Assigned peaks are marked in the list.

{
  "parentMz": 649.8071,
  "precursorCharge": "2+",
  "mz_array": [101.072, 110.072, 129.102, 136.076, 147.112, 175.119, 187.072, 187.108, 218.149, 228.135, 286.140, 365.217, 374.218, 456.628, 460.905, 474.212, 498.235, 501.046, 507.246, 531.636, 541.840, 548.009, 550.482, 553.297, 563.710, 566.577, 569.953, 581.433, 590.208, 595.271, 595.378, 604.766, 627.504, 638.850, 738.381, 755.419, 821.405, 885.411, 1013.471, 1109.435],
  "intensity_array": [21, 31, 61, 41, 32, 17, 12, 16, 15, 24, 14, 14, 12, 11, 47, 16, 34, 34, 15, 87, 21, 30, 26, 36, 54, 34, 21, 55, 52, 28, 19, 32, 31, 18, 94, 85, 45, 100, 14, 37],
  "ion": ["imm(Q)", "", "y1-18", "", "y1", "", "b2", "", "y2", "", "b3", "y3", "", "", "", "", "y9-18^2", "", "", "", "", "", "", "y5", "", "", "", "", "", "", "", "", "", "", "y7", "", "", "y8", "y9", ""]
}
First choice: ADVQM[+15.9949]GQSTFAK [99%]
Modified residues: oxidation on M5; Formula: C54H87N15O20S; Matched intensity: 32%; Source protein: SET domain-containing protein (Tb09.211.1620, Q38DZ4); Species: Trypanosoma brucei; Order not fixed by the main ion series: A1-D2, G6-Q7, S8-T9

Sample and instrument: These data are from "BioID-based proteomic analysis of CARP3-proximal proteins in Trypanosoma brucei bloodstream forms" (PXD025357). Organism: Trypanosoma brucei. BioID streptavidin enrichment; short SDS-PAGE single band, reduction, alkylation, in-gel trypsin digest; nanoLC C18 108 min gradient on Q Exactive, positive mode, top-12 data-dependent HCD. The sample: material: cells; time: bloodstream form. For digestion, trypsin was used. These spectra were measured on Q Exactive. Where isotope peaks gave a fragment's charge, it was converted to its singly charged m/z.